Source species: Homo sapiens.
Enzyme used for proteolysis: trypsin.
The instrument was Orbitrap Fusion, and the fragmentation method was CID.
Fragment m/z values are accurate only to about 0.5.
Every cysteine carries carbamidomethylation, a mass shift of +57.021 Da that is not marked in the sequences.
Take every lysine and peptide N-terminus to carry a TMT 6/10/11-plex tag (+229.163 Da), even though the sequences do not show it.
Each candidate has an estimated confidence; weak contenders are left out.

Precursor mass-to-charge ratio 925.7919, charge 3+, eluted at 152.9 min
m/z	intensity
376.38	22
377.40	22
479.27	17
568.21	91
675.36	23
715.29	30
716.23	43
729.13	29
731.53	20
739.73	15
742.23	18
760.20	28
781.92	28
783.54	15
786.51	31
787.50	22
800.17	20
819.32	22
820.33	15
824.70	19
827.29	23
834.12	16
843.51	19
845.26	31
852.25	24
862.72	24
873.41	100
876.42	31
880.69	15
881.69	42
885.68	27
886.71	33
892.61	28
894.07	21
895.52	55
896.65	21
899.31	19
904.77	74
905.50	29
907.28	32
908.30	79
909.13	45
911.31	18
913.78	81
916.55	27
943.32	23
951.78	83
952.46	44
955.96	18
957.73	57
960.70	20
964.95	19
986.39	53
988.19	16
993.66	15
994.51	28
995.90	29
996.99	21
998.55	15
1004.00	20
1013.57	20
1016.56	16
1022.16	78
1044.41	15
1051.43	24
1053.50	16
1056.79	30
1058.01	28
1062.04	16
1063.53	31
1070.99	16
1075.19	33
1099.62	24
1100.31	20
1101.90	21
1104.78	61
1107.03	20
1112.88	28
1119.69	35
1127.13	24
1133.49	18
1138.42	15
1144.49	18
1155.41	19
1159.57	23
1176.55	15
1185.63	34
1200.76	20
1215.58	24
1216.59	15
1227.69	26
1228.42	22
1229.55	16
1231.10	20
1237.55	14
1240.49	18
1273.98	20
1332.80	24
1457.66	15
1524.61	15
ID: ISAEVEVVEM(+15.99)VENDISAFTYER
Estimated confidence: very high
Modifications: oxidation on M10 | Elemental formula: C118[13C]4H192N27[15N]O43S | Explained intensity: 27% | Protein's organism: Homo sapiens | Residues the ladder does not order: I1-E9, M10-V11, N13-D14, T19-R22
Annotation:
568.21	y(4)+
715.29	y(5)+
786.51	y(6)+
873.41	y(7)+
986.39	y(8)+
1215.58	y(10)+
1185.63	b(9)+
716.23	b(11)++
895.52	b(14)++
951.78	b(15)++
1104.78	b(18)++
886.71	b(14)-H2O++
1022.16	b(17)-H2O++
1227.69	b(20)-H2O++
1216.59	y(10)+ isotope